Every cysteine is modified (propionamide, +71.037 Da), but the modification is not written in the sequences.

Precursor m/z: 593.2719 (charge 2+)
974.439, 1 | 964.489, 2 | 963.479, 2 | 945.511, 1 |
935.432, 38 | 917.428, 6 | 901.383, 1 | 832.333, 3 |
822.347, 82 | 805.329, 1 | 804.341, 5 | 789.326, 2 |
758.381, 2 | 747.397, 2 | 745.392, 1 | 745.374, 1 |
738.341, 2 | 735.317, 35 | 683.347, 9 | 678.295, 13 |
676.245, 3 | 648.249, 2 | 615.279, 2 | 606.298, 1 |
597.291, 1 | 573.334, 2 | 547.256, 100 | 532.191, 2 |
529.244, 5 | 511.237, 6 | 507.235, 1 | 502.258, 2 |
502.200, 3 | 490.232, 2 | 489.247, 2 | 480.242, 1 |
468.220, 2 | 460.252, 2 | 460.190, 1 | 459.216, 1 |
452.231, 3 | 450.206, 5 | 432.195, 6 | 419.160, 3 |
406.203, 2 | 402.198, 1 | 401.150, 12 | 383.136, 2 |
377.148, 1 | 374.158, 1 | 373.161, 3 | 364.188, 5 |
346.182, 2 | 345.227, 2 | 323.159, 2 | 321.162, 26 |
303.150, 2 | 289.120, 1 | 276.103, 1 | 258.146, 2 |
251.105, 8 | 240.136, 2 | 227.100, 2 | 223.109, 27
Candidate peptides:
1. SYLSGMPECK | confident, 99%
Explained intensity: 82% | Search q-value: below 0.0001
Annotated peaks: y2 (321.162), y3 (450.206), y4 (547.256), y5 (678.295), y6 (735.317), y7 (822.347), y8 (935.432), y8++ (468.220), b2 (251.105), b3 (364.188), y2-H2O (303.150), y3-H2O (432.195), y4-H2O (529.244), y7-H2O (804.341), y7-NH3 (805.329), y8-H2O (917.428), y8-H2O++ (459.216), b3-H2O (346.182), b5-H2O (490.232), a2 (223.109), int LSG-H2O (240.136), int LSG (258.146), int SGM (276.103), int PEC-H2O (383.136), int PEC (401.150), int MPEC (532.191)

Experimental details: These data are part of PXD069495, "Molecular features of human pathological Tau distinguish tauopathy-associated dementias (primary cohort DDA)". Taxonomy: Homo sapiens. For digestion, trypsin was used. The instrument used was timsTOF Pro.